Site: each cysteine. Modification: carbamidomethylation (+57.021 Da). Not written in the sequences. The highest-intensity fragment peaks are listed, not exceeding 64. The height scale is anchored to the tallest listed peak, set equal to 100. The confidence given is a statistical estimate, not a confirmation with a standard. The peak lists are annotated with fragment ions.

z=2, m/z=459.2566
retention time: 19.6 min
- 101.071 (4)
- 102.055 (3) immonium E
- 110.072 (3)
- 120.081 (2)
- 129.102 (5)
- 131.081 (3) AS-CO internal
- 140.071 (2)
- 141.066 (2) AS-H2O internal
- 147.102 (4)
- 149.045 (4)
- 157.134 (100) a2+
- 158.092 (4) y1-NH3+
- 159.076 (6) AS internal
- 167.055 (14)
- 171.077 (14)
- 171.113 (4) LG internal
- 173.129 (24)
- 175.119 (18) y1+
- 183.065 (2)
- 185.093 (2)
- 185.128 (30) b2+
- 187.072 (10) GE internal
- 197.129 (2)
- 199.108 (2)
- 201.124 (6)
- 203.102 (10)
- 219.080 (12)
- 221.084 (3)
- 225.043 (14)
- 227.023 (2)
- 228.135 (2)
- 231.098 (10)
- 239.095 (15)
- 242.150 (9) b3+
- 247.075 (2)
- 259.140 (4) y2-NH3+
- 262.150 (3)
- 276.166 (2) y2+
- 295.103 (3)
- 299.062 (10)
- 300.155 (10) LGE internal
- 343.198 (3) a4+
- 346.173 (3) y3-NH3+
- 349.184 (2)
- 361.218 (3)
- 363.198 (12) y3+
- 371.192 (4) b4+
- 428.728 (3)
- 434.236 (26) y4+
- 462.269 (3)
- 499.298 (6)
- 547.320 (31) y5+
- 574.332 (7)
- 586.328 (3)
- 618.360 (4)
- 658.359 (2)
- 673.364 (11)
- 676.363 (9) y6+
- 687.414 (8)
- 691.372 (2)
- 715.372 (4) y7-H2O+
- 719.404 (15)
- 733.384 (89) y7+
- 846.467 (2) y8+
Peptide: ALGELASTR
Reliability: very high, 99%
Other possibilities: none found
Elemental formula: C38H68N12O14; Intensity explained: 61%; Bonds covered: 8 of 8; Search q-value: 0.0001; Protein's organism: Chlamydomonas reinhardtii; Measured neutral mass: 916.499 Da

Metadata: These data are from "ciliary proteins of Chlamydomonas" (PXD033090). organism=Chlamydomonas reinhardtii. Sample details: strain: 21gr (CC-1690, mt+); genotype: wild type; material: cilia. The proteins were cleaved with trypsin. Instrument: Q Exactive HF; fragmentation: HCD.